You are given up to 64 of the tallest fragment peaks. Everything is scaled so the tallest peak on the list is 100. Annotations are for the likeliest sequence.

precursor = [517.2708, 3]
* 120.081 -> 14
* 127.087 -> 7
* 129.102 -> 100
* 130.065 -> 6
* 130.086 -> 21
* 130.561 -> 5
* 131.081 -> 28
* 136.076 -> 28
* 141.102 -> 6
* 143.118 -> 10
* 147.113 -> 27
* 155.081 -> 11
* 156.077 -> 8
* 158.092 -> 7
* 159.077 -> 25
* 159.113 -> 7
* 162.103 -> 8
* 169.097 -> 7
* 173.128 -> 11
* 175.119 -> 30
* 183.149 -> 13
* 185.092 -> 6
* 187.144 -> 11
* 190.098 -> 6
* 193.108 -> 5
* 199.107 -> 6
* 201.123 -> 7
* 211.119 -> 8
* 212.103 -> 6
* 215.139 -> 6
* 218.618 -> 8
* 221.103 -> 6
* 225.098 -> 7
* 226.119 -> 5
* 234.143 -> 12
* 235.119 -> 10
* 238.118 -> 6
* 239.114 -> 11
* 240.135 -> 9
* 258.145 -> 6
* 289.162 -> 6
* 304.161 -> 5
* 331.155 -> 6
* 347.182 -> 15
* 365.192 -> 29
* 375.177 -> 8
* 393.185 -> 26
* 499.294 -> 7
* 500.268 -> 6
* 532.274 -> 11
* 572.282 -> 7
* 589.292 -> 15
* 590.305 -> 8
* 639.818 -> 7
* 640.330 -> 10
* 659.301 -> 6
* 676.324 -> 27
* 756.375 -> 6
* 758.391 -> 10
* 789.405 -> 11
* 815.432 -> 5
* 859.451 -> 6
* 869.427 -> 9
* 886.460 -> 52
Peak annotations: 129.102: y1-H2O, 886.460: y9, 131.081: a2, 147.113: y1, 676.324: y7, 393.185: internal PGTH, 159.077: b2, 130.086: y1-NH3, 589.292: y6, 234.143: y2, 532.274: y5, 789.405: y8, 869.427: y9-NH3, 240.135: internal LSG-H2O, 639.818: y13++, 331.155: y3-NH3, 659.301: y7-NH3, 258.145: internal LSG
First choice: SAIPGTHPLSGPSNSK
P(correct): 99%
Chemical formula: C66H108N20O23
Precursor mass error: +0.6 ppm
Matched intensity: 49%
Protein match: DNA repair protein XRCC4 (NFIA_037690, A1CZM5)
Observed mass: 1548.791 Da
Stretches of unproven order: S1-A2, P4-H7, P12-N14

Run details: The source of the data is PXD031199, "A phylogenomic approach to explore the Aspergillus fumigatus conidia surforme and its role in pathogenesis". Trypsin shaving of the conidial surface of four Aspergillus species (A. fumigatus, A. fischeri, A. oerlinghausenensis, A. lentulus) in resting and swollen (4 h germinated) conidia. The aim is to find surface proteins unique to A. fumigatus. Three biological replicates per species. Recorded for this sample: material: conidial surface peptides (trypsin shaving); medium: potato dextrose agar. The protease here was trypsin. Acquisition was done on Q Exactive HF.